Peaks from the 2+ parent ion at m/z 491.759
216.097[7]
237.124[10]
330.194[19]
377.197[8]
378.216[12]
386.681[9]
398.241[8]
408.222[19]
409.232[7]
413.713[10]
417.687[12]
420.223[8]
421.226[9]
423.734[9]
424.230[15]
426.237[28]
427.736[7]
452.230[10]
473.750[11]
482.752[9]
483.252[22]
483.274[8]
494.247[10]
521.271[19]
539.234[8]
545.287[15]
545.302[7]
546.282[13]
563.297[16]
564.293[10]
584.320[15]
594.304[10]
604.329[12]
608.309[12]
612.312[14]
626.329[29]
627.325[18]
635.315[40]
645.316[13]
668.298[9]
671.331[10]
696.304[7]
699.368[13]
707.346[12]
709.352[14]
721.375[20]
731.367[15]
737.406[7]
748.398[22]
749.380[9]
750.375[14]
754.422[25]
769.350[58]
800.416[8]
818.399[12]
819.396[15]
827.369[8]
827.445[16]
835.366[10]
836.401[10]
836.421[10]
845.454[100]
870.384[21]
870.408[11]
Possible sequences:
* HPINTWSK - secure
PTMs: none | Formula: C45H67N13O12 | Monoisotopic mass: 981.5032 Da | Share of listed intensity explained: 40% | Cleavages seen: 7 of 7
Peaks accounted for: y7 845.454, y5 635.315, PINT internal 426.237, p-NH3^2 483.252, y6 748.398, a6 721.375, y4 521.271, b3-H2O 330.194, y7-H2O 827.445, b5 563.297, b6-H2O 731.367, b5-H2O 545.287, PINTW internal 612.312, b7-H2O 818.399, b7 836.401, b6 749.380, p-H2O^2 482.752, y3 420.223

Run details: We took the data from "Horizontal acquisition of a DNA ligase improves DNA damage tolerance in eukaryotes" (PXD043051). The sample is from Adineta vaga. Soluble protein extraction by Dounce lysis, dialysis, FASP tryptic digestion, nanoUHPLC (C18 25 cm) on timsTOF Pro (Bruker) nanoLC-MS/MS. The sample: material: whole animal soluble protein extract. The proteins underwent trypsin digestion. The experiment used timsTOF Pro as its mass spectrometer.